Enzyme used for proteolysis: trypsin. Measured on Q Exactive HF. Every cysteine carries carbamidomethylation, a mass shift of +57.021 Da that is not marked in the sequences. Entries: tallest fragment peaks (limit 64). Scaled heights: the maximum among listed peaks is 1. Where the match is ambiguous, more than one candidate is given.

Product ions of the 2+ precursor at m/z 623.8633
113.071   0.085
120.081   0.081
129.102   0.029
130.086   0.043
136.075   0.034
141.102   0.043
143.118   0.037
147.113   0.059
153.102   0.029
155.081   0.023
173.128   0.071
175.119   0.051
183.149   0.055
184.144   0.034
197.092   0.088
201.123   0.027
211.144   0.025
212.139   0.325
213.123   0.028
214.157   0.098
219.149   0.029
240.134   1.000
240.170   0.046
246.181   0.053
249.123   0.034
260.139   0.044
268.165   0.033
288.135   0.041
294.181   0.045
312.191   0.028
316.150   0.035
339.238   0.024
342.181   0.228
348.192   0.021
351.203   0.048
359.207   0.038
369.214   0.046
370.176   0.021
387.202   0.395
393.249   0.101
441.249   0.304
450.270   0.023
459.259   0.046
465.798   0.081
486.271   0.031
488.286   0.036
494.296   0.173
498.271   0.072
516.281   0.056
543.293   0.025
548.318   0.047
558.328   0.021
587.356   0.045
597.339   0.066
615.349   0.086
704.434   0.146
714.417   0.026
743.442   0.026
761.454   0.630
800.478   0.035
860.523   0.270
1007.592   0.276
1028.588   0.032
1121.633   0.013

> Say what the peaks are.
[(147.113, "y1"), (246.181, "y2"), (393.249, "y3"), (494.296, "y4"), (704.434, "y6"), (761.454, "y7"), (860.523, "y8"), (1007.592, "y9"), (1121.633, "y10"), (240.134, "b2"), (387.202, "b3"), (486.271, "b4"), (543.293, "b5"), (129.102, "y1-H2O"), (130.086, "y1-NH3"), (743.442, "y7-H2O"), (370.176, "b3-NH3"), (212.139, "a2"), (359.207, "a3"), (615.349, "prec-NH3 2+"), (155.081, "GP internal"), (183.149, "PI-CO internal"), (211.144, "PI internal"), (249.123, "TF internal"), (268.165, "GPI internal"), (294.181, "PIT-H2O internal"), (312.191, "PIT internal"), (348.192, "TFV internal"), (369.214, "GPIT internal"), (459.259, "PITF internal"), (558.328, "PITFV internal"), (120.081, "immonium F")]

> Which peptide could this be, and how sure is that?
(+26)-VNFVGPITFVK
Certainty: fairly high, 90%